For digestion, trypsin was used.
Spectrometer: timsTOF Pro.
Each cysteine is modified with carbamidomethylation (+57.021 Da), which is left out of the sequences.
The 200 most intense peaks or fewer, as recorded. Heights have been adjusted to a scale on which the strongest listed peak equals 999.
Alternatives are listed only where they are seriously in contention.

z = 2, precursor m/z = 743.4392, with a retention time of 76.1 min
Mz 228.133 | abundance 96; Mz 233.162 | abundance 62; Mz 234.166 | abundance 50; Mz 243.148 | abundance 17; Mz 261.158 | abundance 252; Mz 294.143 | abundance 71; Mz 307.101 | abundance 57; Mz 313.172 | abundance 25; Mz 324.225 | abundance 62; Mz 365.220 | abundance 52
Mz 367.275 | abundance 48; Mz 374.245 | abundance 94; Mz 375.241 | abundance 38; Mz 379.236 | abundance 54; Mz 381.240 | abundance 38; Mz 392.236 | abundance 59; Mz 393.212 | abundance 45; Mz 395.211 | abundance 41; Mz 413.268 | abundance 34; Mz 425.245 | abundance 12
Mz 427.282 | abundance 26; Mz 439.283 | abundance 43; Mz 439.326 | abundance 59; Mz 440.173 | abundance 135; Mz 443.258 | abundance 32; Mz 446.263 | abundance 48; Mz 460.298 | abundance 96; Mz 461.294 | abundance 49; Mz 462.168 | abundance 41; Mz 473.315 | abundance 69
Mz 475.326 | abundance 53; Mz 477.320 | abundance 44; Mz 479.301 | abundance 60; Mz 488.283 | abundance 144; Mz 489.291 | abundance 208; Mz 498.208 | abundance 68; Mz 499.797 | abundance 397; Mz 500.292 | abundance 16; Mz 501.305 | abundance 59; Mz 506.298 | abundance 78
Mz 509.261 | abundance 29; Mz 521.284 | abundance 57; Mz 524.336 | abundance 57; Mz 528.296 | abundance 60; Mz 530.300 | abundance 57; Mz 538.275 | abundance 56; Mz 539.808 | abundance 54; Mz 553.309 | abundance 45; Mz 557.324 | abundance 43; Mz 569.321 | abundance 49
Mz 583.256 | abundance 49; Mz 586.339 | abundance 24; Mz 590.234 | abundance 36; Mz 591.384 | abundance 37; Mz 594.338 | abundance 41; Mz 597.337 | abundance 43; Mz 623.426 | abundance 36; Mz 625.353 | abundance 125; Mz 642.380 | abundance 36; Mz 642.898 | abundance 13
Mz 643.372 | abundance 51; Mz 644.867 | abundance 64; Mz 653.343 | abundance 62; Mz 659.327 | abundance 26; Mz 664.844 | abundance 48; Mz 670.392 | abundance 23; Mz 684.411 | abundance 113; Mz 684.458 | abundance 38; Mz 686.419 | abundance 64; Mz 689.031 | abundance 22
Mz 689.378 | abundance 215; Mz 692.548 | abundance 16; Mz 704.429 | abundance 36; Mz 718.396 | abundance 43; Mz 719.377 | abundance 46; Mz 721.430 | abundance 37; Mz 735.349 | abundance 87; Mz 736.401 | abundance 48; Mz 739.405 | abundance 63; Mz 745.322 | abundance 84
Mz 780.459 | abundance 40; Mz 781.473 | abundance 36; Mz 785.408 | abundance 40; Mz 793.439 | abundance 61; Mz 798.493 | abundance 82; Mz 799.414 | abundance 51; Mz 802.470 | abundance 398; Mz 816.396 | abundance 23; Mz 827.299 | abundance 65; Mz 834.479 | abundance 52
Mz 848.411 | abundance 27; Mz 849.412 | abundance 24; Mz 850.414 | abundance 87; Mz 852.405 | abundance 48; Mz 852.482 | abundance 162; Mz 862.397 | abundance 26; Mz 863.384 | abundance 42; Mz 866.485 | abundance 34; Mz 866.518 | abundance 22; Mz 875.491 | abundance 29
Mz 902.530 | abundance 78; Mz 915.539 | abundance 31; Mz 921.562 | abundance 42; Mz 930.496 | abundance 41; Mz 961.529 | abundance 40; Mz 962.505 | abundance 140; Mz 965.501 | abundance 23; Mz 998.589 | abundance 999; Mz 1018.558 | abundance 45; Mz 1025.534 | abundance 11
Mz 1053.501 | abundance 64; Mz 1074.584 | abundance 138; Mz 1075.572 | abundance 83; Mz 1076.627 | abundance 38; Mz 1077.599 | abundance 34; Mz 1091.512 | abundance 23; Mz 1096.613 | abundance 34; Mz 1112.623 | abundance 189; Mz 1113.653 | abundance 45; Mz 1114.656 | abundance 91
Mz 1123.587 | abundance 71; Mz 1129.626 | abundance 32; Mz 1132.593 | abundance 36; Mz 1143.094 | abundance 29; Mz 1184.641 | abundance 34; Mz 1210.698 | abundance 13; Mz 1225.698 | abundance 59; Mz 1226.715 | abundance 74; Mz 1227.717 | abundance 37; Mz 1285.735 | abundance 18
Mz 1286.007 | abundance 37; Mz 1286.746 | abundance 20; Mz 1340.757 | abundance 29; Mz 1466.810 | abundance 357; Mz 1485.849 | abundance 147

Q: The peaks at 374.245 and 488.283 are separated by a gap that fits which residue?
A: The residue matching the gap of 114.038 is asparagine (N), residue mass 114.043.

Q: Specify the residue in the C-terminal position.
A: Lysine, symbol K.

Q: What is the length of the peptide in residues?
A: 13 amino acid residues.

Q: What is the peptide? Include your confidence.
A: FILNPVLSEVQVK, 0.99

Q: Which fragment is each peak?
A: 233.162 [a2]; 243.148 [b2-H2O]; 261.158 [b2]; 374.245 [b3]; 473.315 [y4]; 488.283 [b4]; 499.797 [y9²⁺]; 625.353 [PVLSEV internal]; 684.411 [b6]; 689.378 [y6]; 780.459 [b7-NH3]; 802.470 [y7]; 866.518 [b8-H2O]; 998.589 [y9]; 1112.623 [b10]; 1225.698 [y11]